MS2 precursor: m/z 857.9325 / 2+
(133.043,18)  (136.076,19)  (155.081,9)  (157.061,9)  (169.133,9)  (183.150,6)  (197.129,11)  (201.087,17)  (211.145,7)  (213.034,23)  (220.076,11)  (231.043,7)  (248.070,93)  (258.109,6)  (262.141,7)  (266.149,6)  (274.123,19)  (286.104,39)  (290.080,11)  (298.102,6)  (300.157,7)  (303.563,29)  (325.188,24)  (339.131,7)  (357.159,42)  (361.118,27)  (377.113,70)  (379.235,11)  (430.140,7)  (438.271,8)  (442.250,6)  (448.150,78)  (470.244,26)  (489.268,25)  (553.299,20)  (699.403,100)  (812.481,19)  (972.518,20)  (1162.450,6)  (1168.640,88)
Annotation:
mz,ion
133.043,C(cam) immonium
169.133,internal-VP-CO
183.150,internal-LP-CO
197.129,internal-VP
201.087,internal-EA
211.145,internal-LP
220.076,a(2)
248.070,b(2)
262.141,y(2)
274.123,internal-C[+57.0215]L
290.080,internal-C[+57.0215]E
300.157,internal-EAV
325.188,internal-PLN
357.159,internal-PVC[+57.0215]
361.118,internal-C[+57.0215]EA
377.113,b(3)
430.140,b(4)-H2O
438.271,internal-LPLN
448.150,b(4)
470.244,internal-PVC[+57.0215]L
489.268,y(4)
553.299,internal-PLNLD
699.403,y(6)
812.481,y(7)
972.518,y(8)
1168.640,y(10)
Match: SC[+57.0215]EAVPVC[+57.0215]LPLNLDK, probability 99%
PTMs: carbamidomethylation on C2 and carbamidomethylation on C8
Chemical formula: C73H123N19O24S2
Theoretical neutral mass: 1713.8430 Da
Mass error: +4.4 ppm
Share of listed intensity explained: 81%
Bond coverage: 9 of 14
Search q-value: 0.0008
Source protein: Vitamin K-dependent protein S (PROS1, A0A3Q2HAN3)
Observed mass: 1713.850 Da

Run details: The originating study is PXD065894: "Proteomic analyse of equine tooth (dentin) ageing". The biological material was derived from Equus caballus. Recorded for this sample: material: dentin. The proteins underwent trypsin digestion. The mass spectrometer used for acquisition was Q Exactive HF.